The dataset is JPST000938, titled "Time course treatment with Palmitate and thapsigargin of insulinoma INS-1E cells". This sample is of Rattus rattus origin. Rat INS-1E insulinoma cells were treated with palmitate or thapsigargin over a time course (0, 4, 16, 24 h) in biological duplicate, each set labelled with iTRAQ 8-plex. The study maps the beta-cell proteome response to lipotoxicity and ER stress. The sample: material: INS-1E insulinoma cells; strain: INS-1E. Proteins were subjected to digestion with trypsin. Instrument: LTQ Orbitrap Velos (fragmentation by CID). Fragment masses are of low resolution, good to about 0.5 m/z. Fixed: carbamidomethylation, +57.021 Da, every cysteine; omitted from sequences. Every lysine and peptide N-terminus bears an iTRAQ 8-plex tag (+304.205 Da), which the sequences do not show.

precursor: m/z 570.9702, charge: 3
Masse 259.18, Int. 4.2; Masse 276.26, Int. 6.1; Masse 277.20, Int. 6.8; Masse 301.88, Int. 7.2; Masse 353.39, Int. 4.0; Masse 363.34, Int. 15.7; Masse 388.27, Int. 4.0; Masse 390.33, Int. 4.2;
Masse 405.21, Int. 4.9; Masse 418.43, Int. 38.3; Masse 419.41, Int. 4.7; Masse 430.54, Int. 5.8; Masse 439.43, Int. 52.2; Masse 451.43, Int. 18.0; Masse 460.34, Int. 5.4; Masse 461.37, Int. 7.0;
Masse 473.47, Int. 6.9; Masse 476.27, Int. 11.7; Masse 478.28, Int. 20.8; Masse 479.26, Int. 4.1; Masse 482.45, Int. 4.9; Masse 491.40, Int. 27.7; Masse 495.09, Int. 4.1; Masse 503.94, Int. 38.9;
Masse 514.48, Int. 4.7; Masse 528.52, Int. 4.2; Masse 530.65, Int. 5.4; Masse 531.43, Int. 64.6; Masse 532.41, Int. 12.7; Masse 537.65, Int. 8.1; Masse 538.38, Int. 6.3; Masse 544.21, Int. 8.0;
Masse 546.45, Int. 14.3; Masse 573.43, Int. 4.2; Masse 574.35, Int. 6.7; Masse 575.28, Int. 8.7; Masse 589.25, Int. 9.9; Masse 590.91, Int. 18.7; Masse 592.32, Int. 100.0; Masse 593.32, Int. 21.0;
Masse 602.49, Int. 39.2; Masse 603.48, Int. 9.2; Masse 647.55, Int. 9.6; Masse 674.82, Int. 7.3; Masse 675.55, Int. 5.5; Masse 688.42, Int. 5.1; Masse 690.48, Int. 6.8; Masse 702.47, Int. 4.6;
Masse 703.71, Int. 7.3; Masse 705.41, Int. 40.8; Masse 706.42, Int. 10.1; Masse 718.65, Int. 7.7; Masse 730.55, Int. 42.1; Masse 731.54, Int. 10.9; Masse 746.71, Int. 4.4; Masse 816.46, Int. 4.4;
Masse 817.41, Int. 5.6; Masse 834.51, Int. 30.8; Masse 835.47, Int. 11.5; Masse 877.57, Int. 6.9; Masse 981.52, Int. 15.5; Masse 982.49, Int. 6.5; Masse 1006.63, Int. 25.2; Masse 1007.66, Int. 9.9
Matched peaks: 276.26 [y2+], 363.34 [y3+], 478.28 [y4+], 592.32 [y5+], 705.41 [y6+], 353.39 [y6++], 834.51 [y7+], 981.52 [y8+], 491.40 [y8++], 590.91 [y10++], 647.55 [y11++], 418.43 [b1+], 531.43 [b2+], 602.49 [b3+], 730.55 [b4+], 877.57 [b5+], 439.43 [b5++], 1006.63 [b6+], 503.94 [b6++], 259.18 [y2-NH3+], 460.34 [y4-H2O+], 575.28 [y5-NH3+], 688.42 [y6-NH3+], 816.46 [y7-H2O+], 817.41 [y7-NH3+], 546.45 [y9-H2O++], 390.33 [a1+], 419.41 [b1+ isotope], 479.26 [y4+ isotope], 532.41 [b2+ isotope], 593.32 [y5+ isotope], 603.48 [b3+ isotope], 706.42 [y6+ isotope], 731.54 [b4+ isotope], 835.47 [y7+ isotope], 982.49 [y8+ isotope], 1007.66 [b6+ isotope]
Likeliest peptide: LLAQM(+15.99)EINDSTR
Conf.: 99%
Elemental formula: C64[13C]7H123N20[15N]O25S | Cleavages seen: 10 of 11 | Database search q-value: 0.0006 | From protein: Neurobeachin (Nbea, A0A8I6AP41) | Position in protein: 2865-2876 | Order not fixed by the main ion series: T11-R12